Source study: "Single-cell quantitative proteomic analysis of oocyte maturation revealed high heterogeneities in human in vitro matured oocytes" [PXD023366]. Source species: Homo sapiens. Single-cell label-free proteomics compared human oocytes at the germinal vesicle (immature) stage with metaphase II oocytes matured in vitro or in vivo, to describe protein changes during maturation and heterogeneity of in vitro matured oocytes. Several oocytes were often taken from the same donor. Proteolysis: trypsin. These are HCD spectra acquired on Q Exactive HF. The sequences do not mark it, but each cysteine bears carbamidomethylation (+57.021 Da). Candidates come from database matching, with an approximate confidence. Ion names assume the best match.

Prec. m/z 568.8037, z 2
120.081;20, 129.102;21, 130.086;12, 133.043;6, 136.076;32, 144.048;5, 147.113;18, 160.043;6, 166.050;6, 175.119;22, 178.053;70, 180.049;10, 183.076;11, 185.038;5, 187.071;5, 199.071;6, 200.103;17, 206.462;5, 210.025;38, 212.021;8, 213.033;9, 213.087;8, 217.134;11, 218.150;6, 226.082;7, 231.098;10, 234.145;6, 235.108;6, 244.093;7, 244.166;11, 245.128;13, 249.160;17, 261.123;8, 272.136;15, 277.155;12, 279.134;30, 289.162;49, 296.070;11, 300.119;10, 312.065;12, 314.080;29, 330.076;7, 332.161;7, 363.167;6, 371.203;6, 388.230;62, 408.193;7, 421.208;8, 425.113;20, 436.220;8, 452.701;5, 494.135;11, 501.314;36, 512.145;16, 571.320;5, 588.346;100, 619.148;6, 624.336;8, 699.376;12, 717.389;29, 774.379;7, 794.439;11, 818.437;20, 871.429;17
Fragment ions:
y1 +K	147.11
y2 +S	234.15
y5 +YNL	624.34
y7 +GI	794.44
b2 +EN	244.09
y1-18	129.10
y1-17	130.09
b2-18	226.08
imm Y	136.08
Candidate: ENVGIYNLSK
Estimated probability: 90%
Lower-ranked matches: none close
Formula: C50H81N13O17 | Monoisotopic mass: 1135.5873 Da | Share of listed intensity explained: 12% | Backbone bonds with an ion: 5 of 9 | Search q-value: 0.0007 | Measured neutral mass: 1135.593 Da | Stretches of unproven order: E1-N2, G4-I5, Y6-L8